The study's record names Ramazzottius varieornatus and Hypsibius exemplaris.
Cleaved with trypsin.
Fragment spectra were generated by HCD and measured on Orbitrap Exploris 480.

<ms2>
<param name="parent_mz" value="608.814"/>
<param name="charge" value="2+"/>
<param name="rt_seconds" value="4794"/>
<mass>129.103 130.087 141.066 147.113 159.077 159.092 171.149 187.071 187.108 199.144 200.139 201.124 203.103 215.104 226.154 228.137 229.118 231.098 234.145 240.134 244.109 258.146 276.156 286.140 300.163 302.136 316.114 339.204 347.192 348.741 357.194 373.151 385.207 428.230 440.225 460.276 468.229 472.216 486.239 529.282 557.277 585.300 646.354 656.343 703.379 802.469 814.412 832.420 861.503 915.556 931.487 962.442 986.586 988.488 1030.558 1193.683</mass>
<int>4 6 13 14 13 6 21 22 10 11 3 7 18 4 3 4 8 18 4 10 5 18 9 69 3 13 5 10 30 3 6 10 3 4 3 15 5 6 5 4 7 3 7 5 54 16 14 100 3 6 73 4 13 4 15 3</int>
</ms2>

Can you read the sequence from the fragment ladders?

The precursor ion (m/z 608.814, charge 2+) has a neutral mass of 1215.613 Da.

Start at 19.018 (water plus a proton) and follow the y series from the C-terminus:
y1 147.113: +128.095 = K
y2 276.156: +129.043 = E
y3 347.192: +71.036 = A
y4 460.276: +113.084 = L/I
y5 646.354: +186.078 = W
y6 703.379: +57.025 = G
y7 832.420: +129.041 = E
y8 931.487: +99.067 = V
y9 1030.558: +99.071 = V
What remains between the final y ion and the whole peptide (MH+)? 186.06 = a mass that would fit W, or A + D, or E + G

b series, read from the N-terminus, starting from a proton (1.007):
b(n) 187.071: +186.064 = a mass that would fit W, or A + D, or E + G
b(n) 286.140: +99.069 = V
b(n) 385.207: +99.067 = V

From these steps alone: (186.064 Da)VVEGWLAEK. Any L could be I.

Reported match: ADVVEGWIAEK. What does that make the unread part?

186.064 = AD (calculated 186.064)
The peptide's calculated mass is 1215.614 Da.

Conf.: 0.99
Peak identities: y1 147.11 | y2 276.16 | y3 347.19 | y4 460.28 | y5 646.35 | y6 703.38 | y7 832.42 | y8 931.49 | y9 1030.56 | b2 187.07 | b3 286.14 | b4 385.21 | y1-H2O 129.10 | y1-NH3 130.09 | y7-H2O 814.41 | a2 159.08 | a3 258.15 | VV-CO internal 171.15 | DV-CO internal 187.11 | VV internal 199.14 | VE-CO internal 201.12 | DV internal 215.10 | VE internal 229.12 | GW internal 244.11 | GWI internal 357.19 | EGW internal 373.15 | GWIA internal 428.23 | VEGW internal 472.22 | imm W 159.09